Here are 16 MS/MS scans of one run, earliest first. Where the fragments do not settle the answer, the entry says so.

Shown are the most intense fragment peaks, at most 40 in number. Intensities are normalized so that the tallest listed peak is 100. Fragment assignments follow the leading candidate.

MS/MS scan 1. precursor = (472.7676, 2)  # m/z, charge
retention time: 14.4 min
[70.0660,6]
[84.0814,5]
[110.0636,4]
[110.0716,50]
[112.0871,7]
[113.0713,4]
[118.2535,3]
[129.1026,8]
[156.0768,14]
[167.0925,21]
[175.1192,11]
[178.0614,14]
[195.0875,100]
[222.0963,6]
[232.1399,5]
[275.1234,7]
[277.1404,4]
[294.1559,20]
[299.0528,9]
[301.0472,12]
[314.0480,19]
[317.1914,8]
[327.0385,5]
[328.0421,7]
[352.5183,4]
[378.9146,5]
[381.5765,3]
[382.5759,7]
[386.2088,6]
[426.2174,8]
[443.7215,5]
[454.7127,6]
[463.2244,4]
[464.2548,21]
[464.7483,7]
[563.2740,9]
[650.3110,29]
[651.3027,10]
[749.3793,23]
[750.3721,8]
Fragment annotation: 175.1192 y1 +R, 232.1399 y2 +G, 386.2088 y4 +PG, 277.1404 b2-NH3, 464.2548 p-NH3++, 70.0660 Imm-P, 84.0814 Imm-K-NH3, 110.0716 Imm-H, 112.0871 Imm-R-NH3
Peptide: HRKHPGGR
Confidence: 0.90
Molecular formula: C39H65N19O9 | Mass error: -0.7 ppm | Explained intensity: 23% | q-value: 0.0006 | From protein: Large ribosomal subunit protein uL15 (RPL27A, P46776) | Position in protein: 25-32
Apparently also in the isolation window: GHVSHGHGR [z=2] - 195.0875 b2, 294.1559 b3, 426.2174 y4, 650.3110 y6, 749.3793 y7

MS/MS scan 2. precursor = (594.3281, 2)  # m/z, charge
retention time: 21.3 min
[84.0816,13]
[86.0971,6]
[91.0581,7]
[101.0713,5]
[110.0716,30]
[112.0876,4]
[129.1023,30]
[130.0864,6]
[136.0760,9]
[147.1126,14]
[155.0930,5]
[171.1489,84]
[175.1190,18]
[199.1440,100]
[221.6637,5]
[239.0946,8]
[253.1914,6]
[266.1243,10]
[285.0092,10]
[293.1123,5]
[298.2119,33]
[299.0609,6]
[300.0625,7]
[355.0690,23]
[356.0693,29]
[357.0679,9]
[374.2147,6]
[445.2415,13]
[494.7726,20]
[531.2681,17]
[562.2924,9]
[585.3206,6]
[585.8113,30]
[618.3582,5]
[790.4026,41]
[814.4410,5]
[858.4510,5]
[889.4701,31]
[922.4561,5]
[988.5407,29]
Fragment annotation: 175.1190 y1 +R, 374.2147 y3 +AQ, 814.4410 b8, 585.3206 p-H2O++, 585.8113 p-NH3++, 86.0971 Imm-L/I, 101.0713 Imm-Q, 112.0876 Imm-R-NH3
Peptide: RLGVASTEAQR
Confidence: 0.60

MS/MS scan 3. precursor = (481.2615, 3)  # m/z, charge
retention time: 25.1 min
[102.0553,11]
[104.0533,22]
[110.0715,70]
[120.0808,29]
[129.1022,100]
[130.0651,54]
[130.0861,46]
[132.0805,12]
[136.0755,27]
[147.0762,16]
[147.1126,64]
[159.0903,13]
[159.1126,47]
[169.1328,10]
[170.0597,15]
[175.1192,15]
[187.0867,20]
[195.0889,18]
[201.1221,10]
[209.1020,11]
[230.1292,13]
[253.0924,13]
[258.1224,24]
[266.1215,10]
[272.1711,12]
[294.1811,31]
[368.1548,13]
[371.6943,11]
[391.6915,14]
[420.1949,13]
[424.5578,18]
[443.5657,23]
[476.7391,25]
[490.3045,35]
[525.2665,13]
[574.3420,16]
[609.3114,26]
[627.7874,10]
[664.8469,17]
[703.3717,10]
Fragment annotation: 147.1126 y1 +K, 294.1811 y2 +F, 490.3045 y4 +PV, 371.6943 y6++ +HD, 424.5578 y11+++, 664.8469 y12++ +G, 443.5657 y12+++, 476.7391 b9++, 525.2665 b10++ +P, 129.1022 y1-H2O, 130.0861 y1-NH3, 110.0715 Imm-H, 120.0808 Imm-F
Peptide: IGHALHAHDPVFK
Confidence: 0.99
Molecular formula: C67H100N20O16 | Mass error: +0.0 ppm | Explained intensity: 50% | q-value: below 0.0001 | From protein: Phytanoyl-CoA dioxygenase domain-containing protein 1 (PHYHD1, Q5SRE7) | Position in protein: 103-115

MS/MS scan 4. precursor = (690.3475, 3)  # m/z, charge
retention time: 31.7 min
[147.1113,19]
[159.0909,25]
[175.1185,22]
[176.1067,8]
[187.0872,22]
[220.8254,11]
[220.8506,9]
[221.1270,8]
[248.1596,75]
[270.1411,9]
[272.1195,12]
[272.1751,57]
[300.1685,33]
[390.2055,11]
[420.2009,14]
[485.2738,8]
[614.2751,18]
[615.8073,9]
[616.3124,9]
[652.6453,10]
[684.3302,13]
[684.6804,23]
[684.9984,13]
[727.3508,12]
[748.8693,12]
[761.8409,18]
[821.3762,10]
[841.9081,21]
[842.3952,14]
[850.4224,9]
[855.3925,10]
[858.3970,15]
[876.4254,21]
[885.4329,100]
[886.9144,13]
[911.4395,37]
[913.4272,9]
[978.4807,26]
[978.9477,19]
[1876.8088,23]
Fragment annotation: 147.1113 y1 +K, 248.1596 y2 +T, 420.2009 y4 +GD, 614.2751 y6 +GH, 748.8693 y14++, 841.9081 y15++ +W, 885.4329 y16++ +S, 978.4807 y17++ +W, 652.6453 y17+++, 300.1685 b2 +LW, 911.4395 b16++, 876.4254 y16-H2O++, 272.1751 a2, 684.3302 p-H2O+++, 684.6804 p-NH3+++, 159.0909 Imm-W
Peptide: LWSWGRNEKGQLGHGDTK
Confidence: 0.90
Molecular formula: C91H137N29O27 | Mass error: -1.5 ppm | Explained intensity: 63% | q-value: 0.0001 | From protein: Protein RCC2 (RCC2, Q9P258) | Position in protein: 171-188

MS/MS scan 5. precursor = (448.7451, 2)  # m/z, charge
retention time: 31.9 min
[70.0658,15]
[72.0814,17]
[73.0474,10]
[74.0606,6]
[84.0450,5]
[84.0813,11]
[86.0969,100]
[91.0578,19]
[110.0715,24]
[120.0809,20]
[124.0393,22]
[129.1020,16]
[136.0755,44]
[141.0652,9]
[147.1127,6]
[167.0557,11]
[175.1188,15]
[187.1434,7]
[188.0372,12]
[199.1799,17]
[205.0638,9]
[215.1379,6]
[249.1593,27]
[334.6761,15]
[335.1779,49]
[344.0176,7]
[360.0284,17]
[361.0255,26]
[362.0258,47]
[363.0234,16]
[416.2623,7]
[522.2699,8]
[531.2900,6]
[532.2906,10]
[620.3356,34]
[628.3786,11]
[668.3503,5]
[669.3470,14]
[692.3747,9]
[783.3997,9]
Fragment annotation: 175.1188 y1 +R, 620.3356 y6, 783.3997 y7 +Y, 249.1593 a2, 74.0606 Imm-T, 86.0969 Imm-L/I, 136.0755 Imm-Y
Peptide: LYGSSLTR
Confidence: 0.90
Molecular formula: C39H65N11O13 | Mass error: -0.8 ppm | Explained intensity: 33% | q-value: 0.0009 | From protein: Terminal uridylyltransferase 4 (TUT4, Q5TAX3) | Position in protein: 398-405

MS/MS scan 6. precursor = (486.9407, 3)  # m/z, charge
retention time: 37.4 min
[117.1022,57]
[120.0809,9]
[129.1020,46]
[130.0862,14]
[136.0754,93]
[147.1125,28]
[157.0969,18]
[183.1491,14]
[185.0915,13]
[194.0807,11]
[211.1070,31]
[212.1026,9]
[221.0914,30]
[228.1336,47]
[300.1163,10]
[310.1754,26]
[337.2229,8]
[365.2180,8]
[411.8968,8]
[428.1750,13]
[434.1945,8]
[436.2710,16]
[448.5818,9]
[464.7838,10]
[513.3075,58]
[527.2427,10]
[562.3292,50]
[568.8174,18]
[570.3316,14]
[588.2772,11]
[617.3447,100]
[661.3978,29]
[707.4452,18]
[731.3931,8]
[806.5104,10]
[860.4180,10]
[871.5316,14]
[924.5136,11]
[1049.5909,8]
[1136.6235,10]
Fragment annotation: 147.1125 y1 +K, 562.3292 y5, 661.3978 y6 +V, 871.5316 y8 +PI, 436.2710 y8++, 464.7838 y9++ +G, 513.3075 y10++ +P, 570.3316 y11++ +N, 221.0914 b2 +YG, 588.2772 b6, 129.1020 y1-H2O, 130.0862 y1-NH3, 157.0969 internal-GV, 212.1026 internal-NP, 365.2180 internal-PGPI, 136.0754 Imm-Y
Peptide: YGVNPGPIVGTTRK
Confidence: 0.99
Molecular formula: C65H107N19O19 | Mass error: +0.8 ppm | Explained intensity: 49% | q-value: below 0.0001 | From protein: Lamina-associated polypeptide 2, isoform alpha (TMPO, P42166) | Position in protein: 127-140
Apparently also in the isolation window: VQPSDQVGKVIYK [z=3] - 228.1336 b2, 310.1754 y2, 527.2427 b5, 707.4452 y6, 806.5104 y7, 1049.5909 y9, 1136.6235 y10

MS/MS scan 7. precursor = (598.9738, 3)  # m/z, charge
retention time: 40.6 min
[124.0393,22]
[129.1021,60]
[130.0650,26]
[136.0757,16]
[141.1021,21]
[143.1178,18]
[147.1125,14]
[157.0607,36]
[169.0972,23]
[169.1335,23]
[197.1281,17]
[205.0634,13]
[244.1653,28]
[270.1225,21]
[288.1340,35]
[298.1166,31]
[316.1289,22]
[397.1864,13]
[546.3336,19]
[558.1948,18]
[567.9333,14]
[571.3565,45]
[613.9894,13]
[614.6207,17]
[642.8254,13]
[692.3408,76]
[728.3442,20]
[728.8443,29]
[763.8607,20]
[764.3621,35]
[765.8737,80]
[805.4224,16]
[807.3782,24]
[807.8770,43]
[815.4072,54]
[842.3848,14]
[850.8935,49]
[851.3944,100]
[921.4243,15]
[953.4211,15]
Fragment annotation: 147.1125 y1 +K, 805.4224 y7, 129.1021 y1-H2O
Peptide: KFDEKENVSNCIQLK
Confidence: 0.60

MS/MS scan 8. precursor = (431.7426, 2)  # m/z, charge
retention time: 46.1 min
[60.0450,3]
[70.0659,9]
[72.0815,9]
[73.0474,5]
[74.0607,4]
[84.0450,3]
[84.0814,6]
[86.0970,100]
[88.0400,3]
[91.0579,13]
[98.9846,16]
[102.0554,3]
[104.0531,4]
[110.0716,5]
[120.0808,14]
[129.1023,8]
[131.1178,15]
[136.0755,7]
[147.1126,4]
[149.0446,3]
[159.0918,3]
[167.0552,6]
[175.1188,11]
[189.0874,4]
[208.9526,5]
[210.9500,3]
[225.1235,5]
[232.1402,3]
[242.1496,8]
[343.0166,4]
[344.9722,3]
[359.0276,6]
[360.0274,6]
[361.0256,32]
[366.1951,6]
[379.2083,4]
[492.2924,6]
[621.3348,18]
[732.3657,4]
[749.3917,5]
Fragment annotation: 175.1188 y1 +R, 232.1402 y2 +G, 379.2083 y3 +F, 492.2924 y4 +L, 621.3348 y5 +E, 749.3917 y6 +Q, 242.1496 b2 +LQ, 732.3657 y6-NH3, 366.1951 y6-H2O++, 225.1235 b2-NH3, 84.0450 Imm-E-H2O, 86.0970 Imm-L/I, 102.0554 Imm-E, 120.0808 Imm-F
Peptide: LQELFGR
Confidence: 0.99
Molecular formula: C39H63N11O11 | Mass error: -0.2 ppm | Explained intensity: 51% | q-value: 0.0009 | From protein: Tetratricopeptide repeat protein 27 (TTC27, Q6P3X3) | Position in protein: 694-700

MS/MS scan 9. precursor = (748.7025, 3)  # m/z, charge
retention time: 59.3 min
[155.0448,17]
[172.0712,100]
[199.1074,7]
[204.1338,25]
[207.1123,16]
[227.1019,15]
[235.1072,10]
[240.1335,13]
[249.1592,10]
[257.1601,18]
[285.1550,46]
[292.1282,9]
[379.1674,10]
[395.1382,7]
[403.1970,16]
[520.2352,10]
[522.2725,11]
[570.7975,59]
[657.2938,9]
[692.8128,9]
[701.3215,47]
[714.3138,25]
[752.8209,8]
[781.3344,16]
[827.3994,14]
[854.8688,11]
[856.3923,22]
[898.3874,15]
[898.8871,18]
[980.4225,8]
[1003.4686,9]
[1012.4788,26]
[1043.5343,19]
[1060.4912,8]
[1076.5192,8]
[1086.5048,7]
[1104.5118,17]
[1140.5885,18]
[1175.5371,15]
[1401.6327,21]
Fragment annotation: 1043.5343 y10, 522.2725 y10++, 1140.5885 y11 +P, 570.7975 y11++, 379.1674 b7++, 856.3923 b8 +V, 1003.4686 b9 +F, 1104.5118 b10 +T, 1086.5048 b10-H2O, 1076.5192 a10
Peptide: AAREECPVFTPPGGETLDQVK
Confidence: 0.90
Molecular formula: C97H154N26O33S | Mass error: -1.6 ppm | Explained intensity: 24% | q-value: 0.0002 | From protein: Fructose-2,6-bisphosphatase TIGAR (TIGAR, Q9NQ88) | Position in protein: 109-129
Apparently also in the isolation window: GNLYSFGCPEYGQLGHNSDGK [z=3] - 172.0712 b2, 204.1338 y2, 285.1550 b3, 520.2352 y5, 657.2938 y6, 714.3138 y7, 827.3994 y8, 1012.4788 y10, 1175.5371 y11, 1401.6327 y13

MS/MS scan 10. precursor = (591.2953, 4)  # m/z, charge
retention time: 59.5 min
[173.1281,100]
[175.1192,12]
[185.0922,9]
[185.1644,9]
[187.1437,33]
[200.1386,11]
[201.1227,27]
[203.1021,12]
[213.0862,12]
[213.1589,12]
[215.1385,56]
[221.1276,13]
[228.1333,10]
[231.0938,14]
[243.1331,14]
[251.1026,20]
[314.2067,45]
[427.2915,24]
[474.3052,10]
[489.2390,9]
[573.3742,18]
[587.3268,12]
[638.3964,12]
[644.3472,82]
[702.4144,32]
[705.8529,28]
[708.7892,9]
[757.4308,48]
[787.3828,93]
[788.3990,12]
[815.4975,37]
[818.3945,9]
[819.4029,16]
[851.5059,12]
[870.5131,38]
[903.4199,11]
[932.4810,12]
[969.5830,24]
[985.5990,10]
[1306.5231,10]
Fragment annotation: 474.3052 y4, 573.3742 y5 +V, 702.4144 y6 +E, 815.4975 y7 +L, 985.5990 y9 +GI, 818.3945 y14-NH3++, 708.7892 b13-H2O++
Peptide: GATELTHEDYMEGILEVQAKK
Confidence: 0.90
Molecular formula: C102H164N26O36S | Mass error: -0.1 ppm | Explained intensity: 13% | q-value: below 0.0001 | From protein: 26S proteasome regulatory subunit 6A (PSMC3, P17980) | Position in protein: 411-431

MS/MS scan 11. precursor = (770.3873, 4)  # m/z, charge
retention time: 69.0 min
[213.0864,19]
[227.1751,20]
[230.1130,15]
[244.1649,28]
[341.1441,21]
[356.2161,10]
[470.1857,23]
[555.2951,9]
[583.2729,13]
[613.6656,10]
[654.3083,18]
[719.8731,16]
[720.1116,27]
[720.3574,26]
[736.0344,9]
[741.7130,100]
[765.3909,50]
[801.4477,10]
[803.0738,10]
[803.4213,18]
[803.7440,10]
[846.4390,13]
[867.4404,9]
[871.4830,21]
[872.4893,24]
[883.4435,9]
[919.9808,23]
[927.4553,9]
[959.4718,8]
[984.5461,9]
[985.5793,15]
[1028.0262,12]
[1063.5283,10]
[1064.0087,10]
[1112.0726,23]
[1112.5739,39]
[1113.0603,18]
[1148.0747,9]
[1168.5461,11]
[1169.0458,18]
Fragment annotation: 801.4477 y6, 919.9808 y14++, 613.6656 y14+++, 1028.0262 y16++ +SE, 1063.5283 y17++ +A, 1112.0726 y18++ +P, 741.7130 y18+++, 765.3909 y19+++ +A, 803.0738 y20+++ +L, 959.4718 y24+++, 719.8731 y11-H2O++, 720.3574 y11-NH3++, 341.1441 internal-PDQ, 470.1857 internal-PDQE, 583.2729 internal-PDQEL, 654.3083 internal-PDQELA, 1112.5739 y18++ isotope
Peptide: TTPDQELAPASEPVWERPWSVEEIRR
Confidence: 0.90
Molecular formula: C136H208N38O44 | Mass error: -0.2 ppm | Explained intensity: 55% | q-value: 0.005 | From protein: WASH complex subunit 2A (WASHC2A, Q641Q2) | Position in protein: 5-30

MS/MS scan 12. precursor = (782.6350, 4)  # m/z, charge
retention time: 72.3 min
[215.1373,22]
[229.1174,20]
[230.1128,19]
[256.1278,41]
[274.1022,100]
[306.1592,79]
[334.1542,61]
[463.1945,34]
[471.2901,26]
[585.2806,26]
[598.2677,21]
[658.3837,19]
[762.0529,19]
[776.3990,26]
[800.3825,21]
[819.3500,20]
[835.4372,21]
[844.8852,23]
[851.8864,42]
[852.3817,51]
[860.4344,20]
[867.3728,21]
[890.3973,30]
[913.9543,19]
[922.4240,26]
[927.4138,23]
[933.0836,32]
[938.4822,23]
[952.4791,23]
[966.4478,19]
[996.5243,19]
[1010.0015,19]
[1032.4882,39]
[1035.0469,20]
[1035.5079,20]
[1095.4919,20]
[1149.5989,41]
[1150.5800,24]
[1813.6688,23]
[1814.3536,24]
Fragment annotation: 938.4822 y8, 1149.5989 y10 +PN, 274.1022 b3 +SDA, 1035.5079 y9-NH3, 1032.4882 y17-NH3++
Peptide: SDALETLGFLNHYQM(ox)KNPNGPYPYTLK
Confidence: 0.60

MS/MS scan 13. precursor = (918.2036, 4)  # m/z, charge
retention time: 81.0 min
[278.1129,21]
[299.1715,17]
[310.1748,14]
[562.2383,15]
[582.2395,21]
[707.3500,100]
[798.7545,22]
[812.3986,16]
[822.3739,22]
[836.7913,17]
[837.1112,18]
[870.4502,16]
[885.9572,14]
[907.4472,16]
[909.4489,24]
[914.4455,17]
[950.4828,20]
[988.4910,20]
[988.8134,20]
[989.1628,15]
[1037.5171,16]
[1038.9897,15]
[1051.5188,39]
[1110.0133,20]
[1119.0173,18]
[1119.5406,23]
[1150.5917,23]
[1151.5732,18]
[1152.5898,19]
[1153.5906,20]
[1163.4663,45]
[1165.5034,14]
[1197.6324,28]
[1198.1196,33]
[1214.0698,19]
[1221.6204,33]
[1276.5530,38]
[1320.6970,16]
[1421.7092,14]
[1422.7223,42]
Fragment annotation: 310.1748 y2 +YK, 707.3500 y5 +PNW, 822.3739 y6 +D, 950.4828 y7 +K, 1051.5188 y8 +T, 1150.5917 y9 +V, 1221.6204 y10 +A, 1320.6970 y11 +V, 1197.6324 y21++, 798.7545 y21+++, 278.1129 b2 +YN, 562.2383 b4 +FH, 1163.4663 b10, 582.2395 b10++, 1276.5530 b11 +L, 1119.0173 b20++, 907.4472 b25+++, 988.4910 b27+++ +KD, 1110.0133 b20-H2O++
Peptide: YNFHGTAEQDLPFCKGDVLTIVAVTKDPNWYK
Confidence: 0.90
Molecular formula: C169H249N41O49S | Mass error: -3.3 ppm | Explained intensity: 57% | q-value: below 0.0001 | From protein: Tyrosine-protein kinase CSK (CSK, P41240) | Position in protein: 18-49

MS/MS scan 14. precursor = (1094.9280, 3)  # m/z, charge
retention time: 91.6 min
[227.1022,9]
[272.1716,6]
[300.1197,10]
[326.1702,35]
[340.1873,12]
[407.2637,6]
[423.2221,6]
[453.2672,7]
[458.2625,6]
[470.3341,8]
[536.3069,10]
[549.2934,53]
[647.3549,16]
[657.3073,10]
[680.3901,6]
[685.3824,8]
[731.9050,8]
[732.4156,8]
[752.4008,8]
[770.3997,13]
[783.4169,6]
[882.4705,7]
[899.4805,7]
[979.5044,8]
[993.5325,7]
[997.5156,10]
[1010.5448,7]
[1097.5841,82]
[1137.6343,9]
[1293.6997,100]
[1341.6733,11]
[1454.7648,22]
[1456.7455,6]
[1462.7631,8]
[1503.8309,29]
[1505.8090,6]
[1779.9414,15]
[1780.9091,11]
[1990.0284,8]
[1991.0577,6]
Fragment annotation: 470.3341 y4, 899.4805 y8, 1097.5841 y10 +PT, 549.2934 y10++, 1293.6997 y12 +PV, 647.3549 y12++, 1503.8309 y14 +PL, 657.3073 b6, 770.3997 b7 +I, 997.5156 b9 +QV, 1341.6733 b12 +KSE, 1454.7648 b13 +L, 1779.9414 b16 +PLD, 882.4705 y8-NH3, 300.1197 b3-H2O, 979.5044 b9-H2O, 227.1022 internal-EP, 326.1702 internal-PLD, 340.1873 internal-PEL, 407.2637 internal-PLPV, 423.2221 internal-PLDP, 453.2672 internal-PELI, 458.2625 internal-KSEL, 536.3069 internal-PLDPL
Peptide: STEPELIQVKSELPLDPLPVPTEEGNPLLK
Confidence: 0.90
Molecular formula: C148H244N34O49 | Mass error: -0.8 ppm | Explained intensity: 80% | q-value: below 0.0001 | From protein: Neutral amino acid transporter B(0) (SLC1A5, Q15758) | Position in protein: 493-522

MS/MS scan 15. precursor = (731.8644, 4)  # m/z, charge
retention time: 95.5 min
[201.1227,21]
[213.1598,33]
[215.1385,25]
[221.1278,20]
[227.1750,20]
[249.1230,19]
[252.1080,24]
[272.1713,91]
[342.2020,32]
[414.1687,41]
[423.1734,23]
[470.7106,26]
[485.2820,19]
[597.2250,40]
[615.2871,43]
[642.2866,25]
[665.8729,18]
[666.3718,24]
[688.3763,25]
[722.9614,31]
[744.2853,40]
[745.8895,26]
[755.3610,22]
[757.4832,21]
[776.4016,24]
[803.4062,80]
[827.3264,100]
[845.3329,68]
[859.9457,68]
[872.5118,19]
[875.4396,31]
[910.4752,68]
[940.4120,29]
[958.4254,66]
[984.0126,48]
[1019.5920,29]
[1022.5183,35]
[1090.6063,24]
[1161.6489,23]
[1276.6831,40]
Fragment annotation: 757.4832 y6, 872.5118 y7 +D, 1019.5920 y8 +F, 1090.6063 y9 +A, 1161.6489 y10 +A, 1276.6831 y11 +D, 688.3763 y12++ +V, 745.8895 y13++ +D, 803.4062 y14++ +D, 859.9457 y15++ +L, 910.4752 y16++ +T, 984.0126 y17++ +F, 252.1080 b2 +HN, 597.2250 b5 +TED, 744.2853 b6 +F, 845.3329 b7 +T, 423.1734 b7++, 958.4254 b8 +L, 827.3264 b7-H2O, 414.1687 b7-H2O++, 940.4120 b8-H2O, 470.7106 b8-H2O++, 215.1385 internal-TL, 221.1278 internal-FT-CO, 249.1230 internal-FT
Peptide: HNTEDFTLFTLDDVDAAFDKIQQLK
Confidence: 0.99
Molecular formula: C131H198N32O44 | Mass error: +1.5 ppm | Explained intensity: 68% | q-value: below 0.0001 | From protein: Cleavage and polyadenylation specificity factor subunit 2 (CPSF2, Q9P2I0) | Position in protein: 106-130

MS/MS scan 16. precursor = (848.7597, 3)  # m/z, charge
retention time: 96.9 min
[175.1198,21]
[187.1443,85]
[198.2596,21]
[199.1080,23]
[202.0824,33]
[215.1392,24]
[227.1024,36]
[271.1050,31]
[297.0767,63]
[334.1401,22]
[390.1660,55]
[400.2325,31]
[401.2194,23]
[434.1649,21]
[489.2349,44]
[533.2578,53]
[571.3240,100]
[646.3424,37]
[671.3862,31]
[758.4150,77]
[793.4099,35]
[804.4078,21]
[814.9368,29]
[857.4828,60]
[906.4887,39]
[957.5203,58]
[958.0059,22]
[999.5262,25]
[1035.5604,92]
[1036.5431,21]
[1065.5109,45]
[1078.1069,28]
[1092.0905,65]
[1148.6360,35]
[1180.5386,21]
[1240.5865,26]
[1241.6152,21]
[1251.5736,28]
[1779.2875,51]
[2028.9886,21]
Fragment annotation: 533.2578 y5, 646.3424 y6 +I, 793.4099 y7 +F, 906.4887 y8 +L, 215.1392 b2 +TI, 187.1443 a2
Peptide: TIPEYVPAFANTGGGYLFIGVDDK
Confidence: 0.60

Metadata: The origin of the sample is Homo sapiens. GFP-Trap pull-down from transfected HEK293 lysates, on-bead trypsin/LysC digestion, C18 StageTip desalting; nanoLC (50 cm C18, 91 min gradient) on Q Exactive HF-X, data-dependent top-20 HCD, label-free quantification. Experimental condition: strain: HEK293; material: cell lysate; extract: GFP-Trap affinity pull-down. enzyme=trypsin. Acquisition details: instrument Q Exactive HF-X, fragmentation HCD.